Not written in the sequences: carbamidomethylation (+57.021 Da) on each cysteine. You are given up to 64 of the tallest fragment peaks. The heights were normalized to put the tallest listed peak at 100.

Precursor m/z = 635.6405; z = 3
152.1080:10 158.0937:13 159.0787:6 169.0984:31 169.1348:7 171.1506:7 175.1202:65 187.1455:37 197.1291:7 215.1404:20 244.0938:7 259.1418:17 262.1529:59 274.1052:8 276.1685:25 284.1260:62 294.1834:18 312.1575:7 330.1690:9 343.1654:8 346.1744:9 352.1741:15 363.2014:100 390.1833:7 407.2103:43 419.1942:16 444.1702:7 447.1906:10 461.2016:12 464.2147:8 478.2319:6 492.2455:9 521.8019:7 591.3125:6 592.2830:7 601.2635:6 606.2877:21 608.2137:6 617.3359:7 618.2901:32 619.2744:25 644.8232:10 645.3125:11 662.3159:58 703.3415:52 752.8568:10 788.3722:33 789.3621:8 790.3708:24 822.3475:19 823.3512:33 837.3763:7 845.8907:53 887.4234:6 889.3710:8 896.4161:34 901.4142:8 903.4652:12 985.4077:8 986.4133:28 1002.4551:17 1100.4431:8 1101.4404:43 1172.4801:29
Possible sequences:
1) LTDATDRNDLSPNSETR (secure, 98%)
PTMs: none; Calculated monoisotopic mass: 1903.8872 Da; Mass error: +6.6 ppm; Matched intensity: 39%; Bonds covered: 13 of 16; Measured neutral mass: 1903.900 Da; Termini: one end was not made by the enzyme; Stretches of unproven order: T5-D6, R7-N8, S14-E15
Assignments: 175.1202 (y1) | 276.1685 (y2) | 492.2455 (y4) | 606.2877 (y5) | 703.3415 (y6) | 352.1741 (y6 2+) | 790.3708 (y7) | 903.4652 (y8) | 644.8232 (y11 2+) | 752.8568 (y13 2+) | 788.3722 (y14 2+) | 845.8907 (y15 2+) | 896.4161 (y16 2+) | 215.1404 (b2) | 330.1690 (b3) | 887.4234 (b8) | 1002.4551 (b9) | 158.0937 (y1-NH3) | 259.1418 (y2-NH3) | 343.1654 (y6-H2O 2+) | 837.3763 (y15-NH3 2+) | 197.1291 (b2-H2O) | 312.1575 (b3-H2O) | 187.1455 (a2)

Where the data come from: This sample is of Bombyx mori origin. Peptides were generated by digestion with trypsin. Instrument = Orbitrap Exploris 480; fragmentation = HCD.